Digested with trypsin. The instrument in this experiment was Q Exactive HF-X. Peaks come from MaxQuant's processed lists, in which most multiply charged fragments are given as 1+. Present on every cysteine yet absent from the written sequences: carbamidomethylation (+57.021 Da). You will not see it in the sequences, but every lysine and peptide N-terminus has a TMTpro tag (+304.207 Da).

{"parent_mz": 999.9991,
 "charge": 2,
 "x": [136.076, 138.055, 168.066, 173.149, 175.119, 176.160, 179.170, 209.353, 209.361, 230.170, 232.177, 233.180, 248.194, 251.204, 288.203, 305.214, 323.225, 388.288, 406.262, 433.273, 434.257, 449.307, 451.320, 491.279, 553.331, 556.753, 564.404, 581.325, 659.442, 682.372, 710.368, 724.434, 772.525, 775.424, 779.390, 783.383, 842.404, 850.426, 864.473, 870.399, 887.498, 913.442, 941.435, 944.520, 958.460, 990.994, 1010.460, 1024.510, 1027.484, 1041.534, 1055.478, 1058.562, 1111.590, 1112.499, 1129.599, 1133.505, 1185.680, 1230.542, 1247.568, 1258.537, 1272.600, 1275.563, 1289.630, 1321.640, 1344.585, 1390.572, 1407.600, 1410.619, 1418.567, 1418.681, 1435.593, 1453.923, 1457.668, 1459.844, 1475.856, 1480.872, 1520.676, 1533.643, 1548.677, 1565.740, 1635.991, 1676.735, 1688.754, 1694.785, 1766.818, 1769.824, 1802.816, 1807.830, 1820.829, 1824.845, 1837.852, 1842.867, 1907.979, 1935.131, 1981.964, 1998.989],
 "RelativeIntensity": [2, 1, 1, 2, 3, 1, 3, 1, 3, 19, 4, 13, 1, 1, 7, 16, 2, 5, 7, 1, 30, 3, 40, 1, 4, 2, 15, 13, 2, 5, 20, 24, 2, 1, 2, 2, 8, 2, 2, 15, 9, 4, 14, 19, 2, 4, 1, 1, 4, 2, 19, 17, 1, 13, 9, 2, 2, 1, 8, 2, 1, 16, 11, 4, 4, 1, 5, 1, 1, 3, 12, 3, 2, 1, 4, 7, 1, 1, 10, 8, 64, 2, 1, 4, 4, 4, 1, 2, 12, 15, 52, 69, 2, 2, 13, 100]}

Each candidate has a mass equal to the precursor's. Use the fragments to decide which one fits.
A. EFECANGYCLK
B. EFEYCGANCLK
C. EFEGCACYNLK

Option A.

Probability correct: 99%
Peak labels: 136.076: Imm-Y | 305.214: tag ion | 406.262: a1 | 434.257: b1 | 451.320: y1 | 553.331: a2 | 564.404: y2 | 581.325: b2 | 682.372: a3 | 710.368: b3 | 724.434: y3 | 842.404: a4 | 870.399: b4 | 887.498: y4 | 913.442: a5 | 941.435: b5 | 944.520: y5 | 990.994: prec-H2O^2+ | 1027.484: a6 | 1041.534: y6-NH3 | 1055.478: b6 | 1058.562: y6 | 1112.499: b7 | 1129.599: y7 | 1247.568: a8 | 1258.537: b8-NH3 | 1272.600: y8-NH3 | 1275.563: b8 | 1289.630: y8 | 1407.600: a9 | 1418.567: b9-NH3 | 1418.681: y9 | 1435.593: b9 | 1520.676: a10 | 1548.677: b10 | 1565.740: y10 | 1998.989: prec